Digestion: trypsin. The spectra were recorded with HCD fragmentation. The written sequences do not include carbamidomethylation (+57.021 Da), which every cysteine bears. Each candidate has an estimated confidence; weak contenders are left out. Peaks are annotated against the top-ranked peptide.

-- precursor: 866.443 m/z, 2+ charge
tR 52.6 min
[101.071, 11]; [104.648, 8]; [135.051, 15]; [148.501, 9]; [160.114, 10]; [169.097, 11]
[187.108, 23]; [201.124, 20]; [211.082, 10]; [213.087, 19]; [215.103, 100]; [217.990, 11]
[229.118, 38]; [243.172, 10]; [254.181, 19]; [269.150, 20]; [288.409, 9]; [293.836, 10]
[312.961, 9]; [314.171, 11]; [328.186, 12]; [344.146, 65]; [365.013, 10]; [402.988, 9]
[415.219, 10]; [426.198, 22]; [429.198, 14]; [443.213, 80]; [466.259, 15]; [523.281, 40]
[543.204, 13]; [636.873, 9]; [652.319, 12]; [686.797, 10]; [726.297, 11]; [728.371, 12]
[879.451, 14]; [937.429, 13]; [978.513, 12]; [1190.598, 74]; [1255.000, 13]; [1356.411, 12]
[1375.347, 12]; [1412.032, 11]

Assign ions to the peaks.
a2 = 187.108; internal DI-CO = 201.124; internal PD = 213.087; b2 = 215.103; internal DI = 229.118; y2 = 254.181; b3 = 328.186; internal DID = 344.146; a4 = 415.219; internal PDVN = 426.198; b4 = 443.213; y4 = 466.259; y5 = 523.281; y6 = 652.319; y8 = 879.451; y9 = 978.513; y11 = 1190.598

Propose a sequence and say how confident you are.
VDIDVPDVNIEGPDTK(+6.02) (near certain, 99%)

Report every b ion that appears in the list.
b2, b3 and b4.

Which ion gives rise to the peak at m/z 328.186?
m/z: 328.186 | Ion: b3 | Description: the first 3 residues (VDI), charge 1+

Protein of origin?
AHNAK nucleoprotein (Ahnak, E9Q616), residues 1539 to 1554.